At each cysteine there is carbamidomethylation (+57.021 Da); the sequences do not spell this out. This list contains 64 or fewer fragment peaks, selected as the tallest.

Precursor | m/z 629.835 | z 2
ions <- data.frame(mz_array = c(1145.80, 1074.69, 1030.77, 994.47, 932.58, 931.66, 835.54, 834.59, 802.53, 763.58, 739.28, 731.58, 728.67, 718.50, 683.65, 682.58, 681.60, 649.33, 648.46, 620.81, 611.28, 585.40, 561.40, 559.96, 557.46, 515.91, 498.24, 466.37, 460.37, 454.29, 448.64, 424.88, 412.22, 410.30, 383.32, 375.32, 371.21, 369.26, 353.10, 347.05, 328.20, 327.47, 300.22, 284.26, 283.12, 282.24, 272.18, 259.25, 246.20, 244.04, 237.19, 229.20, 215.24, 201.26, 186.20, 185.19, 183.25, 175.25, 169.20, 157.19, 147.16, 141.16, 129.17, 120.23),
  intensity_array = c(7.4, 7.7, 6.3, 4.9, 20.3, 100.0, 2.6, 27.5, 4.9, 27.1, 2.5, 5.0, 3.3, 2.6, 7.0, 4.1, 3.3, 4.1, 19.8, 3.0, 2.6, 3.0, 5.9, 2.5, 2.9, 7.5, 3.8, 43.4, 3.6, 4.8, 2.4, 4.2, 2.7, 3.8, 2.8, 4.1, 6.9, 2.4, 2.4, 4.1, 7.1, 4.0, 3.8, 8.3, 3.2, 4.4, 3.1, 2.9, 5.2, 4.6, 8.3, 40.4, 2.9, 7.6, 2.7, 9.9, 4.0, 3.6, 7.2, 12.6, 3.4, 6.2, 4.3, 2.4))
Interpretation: IDVPADSTITAR
Confidence: almost certain
Formula: C53H91N15O20
Bonds covered: 10 of 11
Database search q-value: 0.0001
Taxon: Deinococcus radiodurans
Precursor neutral mass: 1257.655 Da
Stretches of unproven order: I9-T10
Explained peaks:
* 175.25 = y1 +R
* 246.20 = y2 +A
* 460.37 = y4 +IT
* 561.40 = y5 +T
* 648.46 = y6 +S
* 763.58 = y7 +D
* 834.59 = y8 +A
* 931.66 = y9 +P
* 466.37 = y9++
* 1030.77 = y10 +V
* 1145.80 = y11 +D
* 229.20 = b2 +ID
* 328.20 = b3 +V
* 611.28 = b6 +PAD
* 157.19 = y1-H2O
* 201.26 = a2
* 300.22 = a3
* 649.33 = y6 M+1
* 835.54 = y8 M+1
* 932.58 = y9 M+1

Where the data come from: enzyme=trypsin. Method used for fragmentation: HCD. MS2 resolution: low (0.5 m/z tolerance).